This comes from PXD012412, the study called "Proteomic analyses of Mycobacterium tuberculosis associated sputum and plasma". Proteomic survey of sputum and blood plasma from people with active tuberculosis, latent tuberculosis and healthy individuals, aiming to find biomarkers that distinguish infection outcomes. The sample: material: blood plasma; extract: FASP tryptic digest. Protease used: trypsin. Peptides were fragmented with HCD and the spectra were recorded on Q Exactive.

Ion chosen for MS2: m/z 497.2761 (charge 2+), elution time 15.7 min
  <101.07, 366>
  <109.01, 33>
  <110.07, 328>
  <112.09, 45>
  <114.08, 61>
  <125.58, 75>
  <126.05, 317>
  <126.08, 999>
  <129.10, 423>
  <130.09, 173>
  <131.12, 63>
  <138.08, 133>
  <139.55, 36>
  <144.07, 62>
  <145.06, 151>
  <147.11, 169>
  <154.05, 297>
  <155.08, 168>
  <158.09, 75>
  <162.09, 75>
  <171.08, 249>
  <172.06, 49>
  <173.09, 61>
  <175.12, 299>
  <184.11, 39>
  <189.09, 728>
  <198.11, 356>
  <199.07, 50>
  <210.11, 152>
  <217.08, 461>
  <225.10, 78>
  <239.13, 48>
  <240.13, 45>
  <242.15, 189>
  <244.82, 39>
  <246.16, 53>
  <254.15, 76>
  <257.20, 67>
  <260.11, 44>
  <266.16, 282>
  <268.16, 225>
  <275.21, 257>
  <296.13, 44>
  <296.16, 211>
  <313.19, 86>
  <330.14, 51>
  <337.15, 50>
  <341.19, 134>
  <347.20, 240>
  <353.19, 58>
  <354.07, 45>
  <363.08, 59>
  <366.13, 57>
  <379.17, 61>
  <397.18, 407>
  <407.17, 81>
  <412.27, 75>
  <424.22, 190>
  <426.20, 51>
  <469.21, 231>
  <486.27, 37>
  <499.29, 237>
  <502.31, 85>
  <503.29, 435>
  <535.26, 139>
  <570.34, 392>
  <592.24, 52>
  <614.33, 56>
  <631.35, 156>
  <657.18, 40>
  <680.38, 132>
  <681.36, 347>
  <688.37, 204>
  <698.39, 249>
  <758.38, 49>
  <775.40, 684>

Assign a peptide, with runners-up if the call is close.
(pyro)-QAIQASHKK - 0.99

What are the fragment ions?
- 101.07: Q immonium
- 110.07: H immonium
- 129.10: y1-H2O
- 130.09: y1-NH3
- 147.11: y1
- 155.08: a2
- 257.20: y2-H2O
- 268.16: a3
- 275.21: y2
- 296.16: b3
- 313.19: int AIQ
- 341.19: y6-NH3^2+
- 353.19: int SHK
- 412.27: y3
- 424.22: b4
- 499.29: y4
- 570.34: y5
- 680.38: y6-H2O
- 681.36: y6-NH3
- 698.39: y6